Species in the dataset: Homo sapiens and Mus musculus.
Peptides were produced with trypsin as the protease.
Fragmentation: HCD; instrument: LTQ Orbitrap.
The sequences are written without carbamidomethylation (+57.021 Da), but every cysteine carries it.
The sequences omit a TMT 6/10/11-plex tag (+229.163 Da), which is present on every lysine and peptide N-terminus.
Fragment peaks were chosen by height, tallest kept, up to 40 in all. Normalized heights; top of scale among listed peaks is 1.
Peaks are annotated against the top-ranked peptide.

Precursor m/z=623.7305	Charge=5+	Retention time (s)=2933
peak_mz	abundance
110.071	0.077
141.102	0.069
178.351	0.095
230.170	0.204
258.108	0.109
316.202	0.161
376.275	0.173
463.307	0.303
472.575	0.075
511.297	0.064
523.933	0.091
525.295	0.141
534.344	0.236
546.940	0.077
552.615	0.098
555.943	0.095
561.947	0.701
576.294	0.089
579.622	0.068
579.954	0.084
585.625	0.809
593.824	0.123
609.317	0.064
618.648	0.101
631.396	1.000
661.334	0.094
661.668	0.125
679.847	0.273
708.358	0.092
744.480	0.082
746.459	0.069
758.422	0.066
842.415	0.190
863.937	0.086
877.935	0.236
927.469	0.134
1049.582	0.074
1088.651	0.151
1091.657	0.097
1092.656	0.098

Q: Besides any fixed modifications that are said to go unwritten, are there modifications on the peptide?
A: Affirmative: oxidation on M21.

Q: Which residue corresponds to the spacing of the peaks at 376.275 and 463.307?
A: They sit 87.032 apart, and that matches serine (S) (residue mass 87.032).

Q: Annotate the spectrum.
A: y1 = 376.275, y2 = 463.307, y3 = 534.344, y4 = 631.396, y4^2 = 316.202, y5 = 744.480, b8 = 1049.582, b8^2 = 525.295, b9^2 = 593.824, b11^2 = 679.847, b12^2 = 708.358, b12^3 = 472.575, b14^3 = 523.933, b15^2 = 842.415, b15^3 = 561.947, b16^2 = 877.935, b16^3 = 585.625, b17^2 = 927.469, b17^3 = 618.648, b18^3 = 661.334, internal QE = 258.108, H immonium = 110.071, cleaved tag = 230.170, b18^3+i = 661.668

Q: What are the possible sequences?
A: GRPAPGFHHGDGPGNAVQEIM[+15.9949]IPASK [0.99]